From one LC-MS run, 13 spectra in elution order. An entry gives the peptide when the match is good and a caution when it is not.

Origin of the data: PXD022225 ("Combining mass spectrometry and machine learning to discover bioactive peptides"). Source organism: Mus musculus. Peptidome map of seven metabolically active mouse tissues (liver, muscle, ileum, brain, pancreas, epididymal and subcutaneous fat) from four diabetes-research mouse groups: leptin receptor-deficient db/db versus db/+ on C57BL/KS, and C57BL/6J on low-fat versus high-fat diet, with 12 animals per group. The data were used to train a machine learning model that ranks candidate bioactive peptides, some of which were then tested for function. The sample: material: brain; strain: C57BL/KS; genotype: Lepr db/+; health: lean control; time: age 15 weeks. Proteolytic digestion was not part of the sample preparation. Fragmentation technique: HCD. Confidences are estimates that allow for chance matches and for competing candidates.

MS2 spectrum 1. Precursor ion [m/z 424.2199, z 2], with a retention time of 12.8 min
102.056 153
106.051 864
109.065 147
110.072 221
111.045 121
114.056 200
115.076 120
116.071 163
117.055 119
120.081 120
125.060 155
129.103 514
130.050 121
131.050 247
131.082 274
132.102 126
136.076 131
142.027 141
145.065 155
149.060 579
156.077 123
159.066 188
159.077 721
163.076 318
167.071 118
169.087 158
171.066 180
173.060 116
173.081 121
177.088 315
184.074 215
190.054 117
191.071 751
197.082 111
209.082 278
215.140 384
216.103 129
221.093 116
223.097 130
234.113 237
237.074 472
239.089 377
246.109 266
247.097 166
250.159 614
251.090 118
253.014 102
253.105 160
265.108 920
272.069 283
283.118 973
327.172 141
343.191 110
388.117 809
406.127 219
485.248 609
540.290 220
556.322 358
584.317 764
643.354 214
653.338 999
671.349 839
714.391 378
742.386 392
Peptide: [Acetyl]-AGRSAVSAS
Probability: 0.99
Competing matches: none close
Bond coverage: 5 of 8
Order not fixed by the main ion series: G2-A5
Peak assignments: b(7)-H2O at 653.338, y(1) at 106.051, b(7) at 671.349, b(6) at 584.317, y(2)-H2O at 159.077, b(5) at 485.248, b(8) at 742.386, a(8) at 714.391, a(6) at 556.322, y(2) at 177.088, y(3)-H2O at 246.109, a(7) at 643.354, b(1) at 114.056

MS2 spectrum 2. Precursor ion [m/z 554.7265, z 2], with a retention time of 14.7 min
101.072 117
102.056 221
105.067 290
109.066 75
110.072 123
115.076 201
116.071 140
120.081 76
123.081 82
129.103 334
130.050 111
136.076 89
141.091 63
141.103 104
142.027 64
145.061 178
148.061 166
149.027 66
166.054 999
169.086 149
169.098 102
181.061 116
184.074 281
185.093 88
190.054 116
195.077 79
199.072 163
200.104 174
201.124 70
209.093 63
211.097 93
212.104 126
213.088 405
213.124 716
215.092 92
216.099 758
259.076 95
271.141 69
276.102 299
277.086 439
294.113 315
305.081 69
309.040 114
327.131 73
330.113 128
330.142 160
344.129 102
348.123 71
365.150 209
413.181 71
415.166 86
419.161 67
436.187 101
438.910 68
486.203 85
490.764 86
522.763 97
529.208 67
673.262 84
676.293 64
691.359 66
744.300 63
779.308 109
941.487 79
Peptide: SQNPDMAAQM[Oxidation]
Probability: 0.99
Competing matches: none close
Bond coverage: 6 of 9
Order not fixed by the main ion series: S1-Q2, P4-M6
Peak assignments: y(1) at 166.054, b(2) at 216.099, y(2)-NH3 at 277.086, y(2) at 294.113, y(2)-H2O at 276.102, y(1)-CH4SO at 102.056, y(3) at 365.150, b(2)-NH3 at 199.072, b(3) at 330.142, imm. Q at 101.072, y(7) at 779.308, PDM internal at 344.129, y(4) at 436.187, PDMA internal at 415.166, PDMAA internal at 486.203, b(6) at 673.262, NPD internal at 327.131, y(3)-NH3 at 348.123, AAQ internal at 271.141, y(4)-NH3 at 419.161, b(7) at 744.300

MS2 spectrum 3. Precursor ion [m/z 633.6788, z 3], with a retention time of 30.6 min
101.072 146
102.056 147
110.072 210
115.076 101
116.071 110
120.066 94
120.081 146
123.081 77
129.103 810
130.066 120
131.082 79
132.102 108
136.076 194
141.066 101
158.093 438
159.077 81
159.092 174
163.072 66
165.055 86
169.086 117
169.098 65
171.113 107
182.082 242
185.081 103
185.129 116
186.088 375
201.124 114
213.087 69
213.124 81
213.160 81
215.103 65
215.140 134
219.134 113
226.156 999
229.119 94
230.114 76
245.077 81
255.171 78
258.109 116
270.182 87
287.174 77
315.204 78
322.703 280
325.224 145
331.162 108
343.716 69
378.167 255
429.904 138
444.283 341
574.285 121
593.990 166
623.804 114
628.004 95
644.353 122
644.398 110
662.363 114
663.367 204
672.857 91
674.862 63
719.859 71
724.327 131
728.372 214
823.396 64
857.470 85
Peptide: NAGEKKLTGGANWQPKVT
Probability: 0.60
Competing matches: something unlisted (0.40)
Peak assignments: a(2) at 158.093, b(2) at 186.088, y(4) at 444.283, b(14)(2+) at 728.372, imm. W at 159.092, y(1)-H2O at 102.056, imm. Q at 101.072, PKV internal at 325.224, AGE internal at 258.109, y(2)-H2O at 201.124, y(2) at 219.134, prec-NH3(3+) at 628.004, y(1) at 120.066, y(16)(2+) at 857.470, b(14)-NH3(2+) at 719.859

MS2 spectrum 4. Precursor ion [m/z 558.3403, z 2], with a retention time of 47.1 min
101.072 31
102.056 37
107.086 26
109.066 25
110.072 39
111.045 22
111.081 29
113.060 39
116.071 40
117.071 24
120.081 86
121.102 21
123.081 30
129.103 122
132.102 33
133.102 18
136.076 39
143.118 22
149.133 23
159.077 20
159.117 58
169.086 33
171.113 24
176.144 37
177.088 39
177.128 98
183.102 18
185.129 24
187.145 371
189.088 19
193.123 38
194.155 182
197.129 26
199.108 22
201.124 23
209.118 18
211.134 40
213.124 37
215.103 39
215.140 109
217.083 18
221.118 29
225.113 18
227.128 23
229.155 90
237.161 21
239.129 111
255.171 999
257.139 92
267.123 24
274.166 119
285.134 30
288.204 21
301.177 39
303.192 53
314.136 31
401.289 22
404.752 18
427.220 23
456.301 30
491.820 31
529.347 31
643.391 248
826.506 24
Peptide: [Acetyl]-ATLKEKLIAS
Probability: 0.90
Competing matches: none close
Bond coverage: 3 of 9
Order not fixed by the main ion series: A1-T2, L3-L7, A9-S10
Peak assignments: b(2) at 215.103, y(2) at 177.088, imm. E at 102.056, b(7) at 826.506, y(2)-H2O at 159.077, b(7)-H2O(2+) at 404.752

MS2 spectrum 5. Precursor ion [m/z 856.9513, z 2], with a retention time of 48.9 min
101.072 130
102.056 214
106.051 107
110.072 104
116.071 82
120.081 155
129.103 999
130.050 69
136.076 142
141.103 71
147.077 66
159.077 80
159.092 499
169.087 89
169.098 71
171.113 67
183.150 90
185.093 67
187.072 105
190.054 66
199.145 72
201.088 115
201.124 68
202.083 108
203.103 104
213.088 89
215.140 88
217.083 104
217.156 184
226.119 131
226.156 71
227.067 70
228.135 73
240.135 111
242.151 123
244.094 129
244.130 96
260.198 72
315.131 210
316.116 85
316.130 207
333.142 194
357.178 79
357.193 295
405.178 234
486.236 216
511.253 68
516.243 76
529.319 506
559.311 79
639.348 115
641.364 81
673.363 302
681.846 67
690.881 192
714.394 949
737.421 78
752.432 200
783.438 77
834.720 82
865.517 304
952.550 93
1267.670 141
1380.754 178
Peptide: KPGEQVLLSNSNLQDA
Probability: 0.90
Competing matches: none close
Bond coverage: 7 of 15
Order not fixed by the main ion series: K1-P2, G3-V6, N10-N12, Q14-A16
Peak assignments: b(8) at 865.517, imm. E at 102.056, y(3)-H2O at 315.131, b(7) at 752.432, y(3) at 333.142, b(13)(2+) at 690.881, b(13) at 1380.754, b(12) at 1267.670, imm. Q at 101.072, b(6) at 639.348, y(2)-H2O at 187.072, b(9) at 952.550, y(3)-NH3 at 316.116, b(2) at 226.156

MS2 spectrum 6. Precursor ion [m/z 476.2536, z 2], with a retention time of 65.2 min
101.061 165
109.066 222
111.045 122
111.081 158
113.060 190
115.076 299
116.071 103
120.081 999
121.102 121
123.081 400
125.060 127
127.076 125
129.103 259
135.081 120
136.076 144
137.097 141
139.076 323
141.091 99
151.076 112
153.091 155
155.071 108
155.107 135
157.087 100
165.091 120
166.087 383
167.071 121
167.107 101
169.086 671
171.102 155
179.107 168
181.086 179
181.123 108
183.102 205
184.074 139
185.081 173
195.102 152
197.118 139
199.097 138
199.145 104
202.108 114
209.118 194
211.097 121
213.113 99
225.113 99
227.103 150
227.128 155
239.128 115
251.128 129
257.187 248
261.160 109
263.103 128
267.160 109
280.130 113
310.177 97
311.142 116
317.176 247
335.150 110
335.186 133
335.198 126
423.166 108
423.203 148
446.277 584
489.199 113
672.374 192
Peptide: KGLFPENF
Probability: 0.90
Competing matches: none close
Bond coverage: 3 of 7
Order not fixed by the main ion series: K1-F4, P5-E6
Peak assignments: imm. F at 120.081, b(4) at 446.277, y(1) at 166.087, b(6) at 672.374, y(2)-NH3 at 263.103, y(4)-NH3 at 489.199, y(2) at 280.130

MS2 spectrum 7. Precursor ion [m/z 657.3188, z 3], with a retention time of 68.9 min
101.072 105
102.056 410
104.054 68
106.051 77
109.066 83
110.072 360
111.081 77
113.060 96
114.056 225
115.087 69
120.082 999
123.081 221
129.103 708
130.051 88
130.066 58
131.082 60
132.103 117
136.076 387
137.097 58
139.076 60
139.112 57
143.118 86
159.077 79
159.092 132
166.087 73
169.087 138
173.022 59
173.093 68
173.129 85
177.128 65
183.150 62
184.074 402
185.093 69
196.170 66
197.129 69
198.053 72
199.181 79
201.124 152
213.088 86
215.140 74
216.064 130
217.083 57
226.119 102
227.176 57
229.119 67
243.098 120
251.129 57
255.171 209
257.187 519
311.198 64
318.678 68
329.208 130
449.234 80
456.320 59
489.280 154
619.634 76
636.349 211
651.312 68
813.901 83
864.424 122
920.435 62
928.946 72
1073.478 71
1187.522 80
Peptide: [Acetyl]-AETEERSLDNFFAKRD
Probability: 0.90
Competing matches: none close
Bond coverage: 7 of 15
Order not fixed by the main ion series: E4-D9, A13-D16
Peak assignments: imm. F at 120.082, imm. E at 102.056, b(1) at 114.056, y(5) at 636.349, y(4) at 489.280, y(14)(2+) at 864.424, b(2) at 243.098, y(13)(2+) at 813.901, y(7)(2+) at 449.234, b(10) at 1187.522, y(15)(3+) at 619.634, y(15)(2+) at 928.946, b(9) at 1073.478, y(5)(2+) at 318.678, prec-H2O(3+) at 651.312, y(15)-NH3(2+) at 920.435

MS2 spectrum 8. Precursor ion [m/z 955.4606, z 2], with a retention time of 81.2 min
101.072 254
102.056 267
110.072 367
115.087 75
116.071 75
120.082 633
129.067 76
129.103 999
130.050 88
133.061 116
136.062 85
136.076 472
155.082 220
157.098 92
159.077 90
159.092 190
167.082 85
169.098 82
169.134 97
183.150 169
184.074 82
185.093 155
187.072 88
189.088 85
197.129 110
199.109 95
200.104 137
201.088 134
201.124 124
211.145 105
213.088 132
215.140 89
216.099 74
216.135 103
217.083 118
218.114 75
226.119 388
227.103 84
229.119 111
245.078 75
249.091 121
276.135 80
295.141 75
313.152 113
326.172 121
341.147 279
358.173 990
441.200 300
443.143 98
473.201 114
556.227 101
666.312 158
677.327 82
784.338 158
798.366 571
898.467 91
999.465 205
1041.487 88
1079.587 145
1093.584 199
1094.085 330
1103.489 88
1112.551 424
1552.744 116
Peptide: SKPDDDILDIPLDDPGAN
Probability: 0.90
Competing matches: none close
Bond coverage: 6 of 17
Order not fixed by the main ion series: S1-K2, P3-D9, P11-D13, P15-A17
Peak assignments: y(4) at 358.173, y(8) at 798.366, b(10) at 1112.551, PGA internal at 226.119, PLDD internal at 441.200, y(4)-NH3 at 341.147, b(9) at 999.465, DIP internal at 326.172, b(14) at 1552.744, y(1) at 133.061, y(5) at 473.201, b(2) at 216.135, PDDDI internal at 556.227, PDDD internal at 443.143, b(2)-NH3 at 199.109, y(2)-NH3 at 187.072

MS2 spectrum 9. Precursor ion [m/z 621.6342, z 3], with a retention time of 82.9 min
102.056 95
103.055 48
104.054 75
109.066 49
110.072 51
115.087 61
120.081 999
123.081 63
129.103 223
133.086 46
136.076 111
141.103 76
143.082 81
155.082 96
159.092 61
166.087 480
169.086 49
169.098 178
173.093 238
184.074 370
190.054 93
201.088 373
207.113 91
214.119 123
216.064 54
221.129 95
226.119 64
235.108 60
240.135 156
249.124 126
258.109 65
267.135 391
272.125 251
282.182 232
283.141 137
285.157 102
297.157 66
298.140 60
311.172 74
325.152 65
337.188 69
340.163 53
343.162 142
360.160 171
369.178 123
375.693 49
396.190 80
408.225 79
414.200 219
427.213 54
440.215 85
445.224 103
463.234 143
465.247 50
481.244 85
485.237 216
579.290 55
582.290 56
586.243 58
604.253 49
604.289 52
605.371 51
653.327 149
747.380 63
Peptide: AEAAAAPAPAAGPGQMSFTF
Probability: 0.90
Competing matches: none close
Bond coverage: 9 of 19
Order not fixed by the main ion series: A1-E2, P9-F18
Peak assignments: imm. F at 120.081, y(1) at 166.087, y(2) at 267.135, b(2) at 201.088, b(3) at 272.125, a(2) at 173.093, b(5) at 414.200, b(6) at 485.237, AP internal at 169.098, AAP internal at 240.135, b(8) at 653.327, b(4) at 343.162, PGQ internal at 283.141, y(2)-H2O at 249.124, AAA internal at 214.119, AAAA internal at 285.157, GP internal at 155.082, imm. E at 102.056, SF-CO internal at 207.113, AA internal at 143.082, b(5)-H2O at 396.190, PAPAA internal at 408.225, AP-CO internal at 141.103, imm. M at 104.054, AAAP internal at 311.172, APAP internal at 337.188, PAAG internal at 297.157, b(4)-H2O at 325.152, AGP internal at 226.119, AA-CO internal at 115.087, SF internal at 235.108, b(7) at 582.290, GPGQ internal at 340.163, PAPAAG internal at 465.247

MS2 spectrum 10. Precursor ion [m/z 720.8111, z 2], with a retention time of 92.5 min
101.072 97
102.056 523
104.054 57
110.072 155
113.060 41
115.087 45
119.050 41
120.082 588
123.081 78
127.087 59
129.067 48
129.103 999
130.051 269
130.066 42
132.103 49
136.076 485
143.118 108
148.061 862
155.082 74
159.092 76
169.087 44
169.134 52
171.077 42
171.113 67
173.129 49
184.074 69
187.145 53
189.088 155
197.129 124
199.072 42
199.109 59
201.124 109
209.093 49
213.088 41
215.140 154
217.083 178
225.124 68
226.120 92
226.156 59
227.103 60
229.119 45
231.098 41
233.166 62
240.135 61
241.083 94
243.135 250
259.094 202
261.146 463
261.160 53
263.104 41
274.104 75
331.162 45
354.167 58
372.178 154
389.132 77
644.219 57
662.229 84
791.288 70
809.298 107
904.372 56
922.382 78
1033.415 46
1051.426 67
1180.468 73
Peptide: SEGDSADFLEELE
Probability: 0.99
Competing matches: none close
Bond coverage: 9 of 12
Order not fixed by the main ion series: S1-E2, S5-D7
Peak assignments: y(1) at 148.061, imm. F at 120.082, imm. E at 102.056, y(2) at 261.146, y(1)-H2O at 130.051, y(2)-H2O at 243.135, EE internal at 259.094, b(2) at 217.083, a(2) at 189.088, y(3)-H2O at 372.178, b(8) at 809.298, EE-H2O internal at 241.083, b(7) at 662.229, b(9) at 922.382, b(4) at 389.132, b(3) at 274.104, b(11) at 1180.468, b(8)-H2O at 791.288, b(10) at 1051.426, FL-CO internal at 233.166, b(7)-H2O at 644.219, b(9)-H2O at 904.372, FL internal at 261.160, b(10)-H2O at 1033.415, b(2)-H2O at 199.072, EE-CO internal at 231.098, DF internal at 263.104

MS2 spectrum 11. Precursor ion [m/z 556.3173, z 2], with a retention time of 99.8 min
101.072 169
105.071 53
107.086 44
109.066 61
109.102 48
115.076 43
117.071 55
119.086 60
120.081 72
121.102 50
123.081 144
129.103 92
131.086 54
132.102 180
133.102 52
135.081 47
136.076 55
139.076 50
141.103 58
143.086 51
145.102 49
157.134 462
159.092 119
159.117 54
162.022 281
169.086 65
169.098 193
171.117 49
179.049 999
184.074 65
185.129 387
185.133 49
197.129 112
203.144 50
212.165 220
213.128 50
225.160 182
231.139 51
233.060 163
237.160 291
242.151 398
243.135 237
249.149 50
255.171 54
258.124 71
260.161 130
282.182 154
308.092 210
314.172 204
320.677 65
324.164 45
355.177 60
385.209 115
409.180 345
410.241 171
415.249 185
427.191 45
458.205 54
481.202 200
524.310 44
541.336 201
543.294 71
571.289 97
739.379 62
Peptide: ALEAWPALQI
Probability: 0.99
Competing matches: none close
Bond coverage: 7 of 9
Order not fixed by the main ion series: A1-L2, P6-A7
Peak assignments: a(2) at 157.134, y(2)-H2O at 242.151, b(2) at 185.129, y(2)-NH3 at 243.135, b(3) at 314.172, y(5) at 541.336, y(1) at 132.102, PALQ internal at 410.241, imm. Q at 101.072, PAL internal at 282.182, y(2) at 260.161, imm. W at 159.092, b(4) at 385.209, b(5) at 571.289, a(5) at 543.294, b(7) at 739.379, AWP internal at 355.177, y(5)-NH3 at 524.310

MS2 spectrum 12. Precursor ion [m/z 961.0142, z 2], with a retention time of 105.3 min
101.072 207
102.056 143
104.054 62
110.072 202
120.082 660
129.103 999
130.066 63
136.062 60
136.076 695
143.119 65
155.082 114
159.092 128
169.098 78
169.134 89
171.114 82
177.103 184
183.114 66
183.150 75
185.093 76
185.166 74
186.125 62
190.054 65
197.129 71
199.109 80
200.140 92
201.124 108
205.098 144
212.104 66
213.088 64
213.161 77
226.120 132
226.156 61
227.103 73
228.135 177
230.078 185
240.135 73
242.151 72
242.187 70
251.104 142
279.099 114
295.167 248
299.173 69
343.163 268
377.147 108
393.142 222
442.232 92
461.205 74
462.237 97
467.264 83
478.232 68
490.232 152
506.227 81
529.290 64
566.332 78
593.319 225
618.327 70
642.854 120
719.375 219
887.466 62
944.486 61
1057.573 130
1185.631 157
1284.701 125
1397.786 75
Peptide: GFGDLKTPAGLQVLNDYL
Probability: 0.99
Competing matches: none close
Bond coverage: 12 of 17
Order not fixed by the main ion series: G1-F2, G3-D4, P8-A9, N15-D16, Y17-L18
Peak assignments: imm. Y at 136.076, imm. F at 120.082, LND internal at 343.163, y(2) at 295.167, b(12)(2+) at 593.319, NDY internal at 393.142, b(7) at 719.375, imm. Q at 101.072, a(2) at 177.103, b(12) at 1185.631, b(5) at 490.232, b(2) at 205.098, PAG internal at 226.120, b(11) at 1057.573, b(13) at 1284.701, b(13)(2+) at 642.854, b(4) at 377.147, a(5) at 462.237, VLND internal at 442.232, PAGLQ internal at 467.264, y(4)-H2O at 506.227, PAGLQV internal at 566.332, b(14) at 1397.786, AGL internal at 242.151, b(6) at 618.327, GLQ internal at 299.173, b(11)(2+) at 529.290, b(9) at 887.466, b(10) at 944.486

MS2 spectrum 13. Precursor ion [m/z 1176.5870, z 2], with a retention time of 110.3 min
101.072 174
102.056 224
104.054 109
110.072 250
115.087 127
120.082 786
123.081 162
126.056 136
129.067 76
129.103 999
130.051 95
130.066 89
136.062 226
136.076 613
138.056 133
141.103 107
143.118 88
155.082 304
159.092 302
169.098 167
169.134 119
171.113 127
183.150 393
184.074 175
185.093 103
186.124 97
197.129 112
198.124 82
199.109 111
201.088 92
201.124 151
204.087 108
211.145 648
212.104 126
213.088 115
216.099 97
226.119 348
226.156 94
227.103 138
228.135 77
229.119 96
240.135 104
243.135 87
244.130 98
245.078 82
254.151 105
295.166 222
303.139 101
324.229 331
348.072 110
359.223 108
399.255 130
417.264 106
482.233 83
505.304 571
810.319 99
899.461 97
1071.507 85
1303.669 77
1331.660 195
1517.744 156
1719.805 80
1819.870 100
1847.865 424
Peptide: GLNDRTIEGDFLWSDGAPLLY
Probability: 0.90
Competing matches: none close
Bond coverage: 8 of 20
Order not fixed by the main ion series: G1-L2, N3-E8, G9-D10, F11-L12, S14-D15, G16-A17, P18-L19, L20-Y21
Peak assignments: imm. F at 120.082, imm. Y at 136.076, y(4) at 505.304, b(17) at 1847.865, GAP internal at 226.119, PLL internal at 324.229, imm. W at 159.092, imm. E at 102.056, y(2) at 295.166, b(12) at 1331.660, b(13) at 1517.744, b(2) at 171.113, a(17) at 1819.870, b(8) at 899.461, a(2) at 143.118, b(10) at 1071.507, b(15) at 1719.805, a(12) at 1303.669